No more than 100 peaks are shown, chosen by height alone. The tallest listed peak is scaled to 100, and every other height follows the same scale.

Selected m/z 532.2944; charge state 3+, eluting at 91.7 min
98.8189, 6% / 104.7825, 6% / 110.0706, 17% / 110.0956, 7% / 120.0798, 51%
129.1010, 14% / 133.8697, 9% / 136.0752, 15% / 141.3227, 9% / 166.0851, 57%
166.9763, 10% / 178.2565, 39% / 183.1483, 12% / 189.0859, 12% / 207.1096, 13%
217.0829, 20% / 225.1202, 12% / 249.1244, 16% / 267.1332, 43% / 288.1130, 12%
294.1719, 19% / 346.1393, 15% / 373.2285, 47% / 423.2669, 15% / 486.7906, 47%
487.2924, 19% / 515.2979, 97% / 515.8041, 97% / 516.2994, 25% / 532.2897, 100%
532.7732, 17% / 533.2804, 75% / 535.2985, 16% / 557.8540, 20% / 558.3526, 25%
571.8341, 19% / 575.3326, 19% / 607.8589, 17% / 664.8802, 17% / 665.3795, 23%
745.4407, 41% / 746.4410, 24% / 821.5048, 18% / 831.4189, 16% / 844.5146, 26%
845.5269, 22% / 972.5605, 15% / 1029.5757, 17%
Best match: HRPIALGVQGLADTF
Match confidence: near certain, 99%
Modifications: none | Molecular formula: C72H115N21O20 | Explained intensity: 63% | Bond coverage: 9 of 14 | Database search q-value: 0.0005 | Termini: one end was not made by the enzyme
Peak identities: 110.07 imm H, 120.08 imm F, 166.09 y1, 249.12 y2-H2O, 267.13 y2, 294.17 b2, 373.23 b7²⁺, 486.79 b9²⁺, 487.29 b9²⁺+i, 515.30 b10²⁺, 515.80 b10²⁺+i, 532.29 p³⁺, 571.83 b11²⁺, 575.33 b5, 664.88 b13²⁺, 665.38 b13²⁺+i, 745.44 b7, 746.44 b7+i, 844.51 b8, 972.56 b9, 1029.58 b10

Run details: Sample conditions: organism: Saccharomyces cerevisiae. The peptides come from proteins digested with trypsin. These are HCD spectra.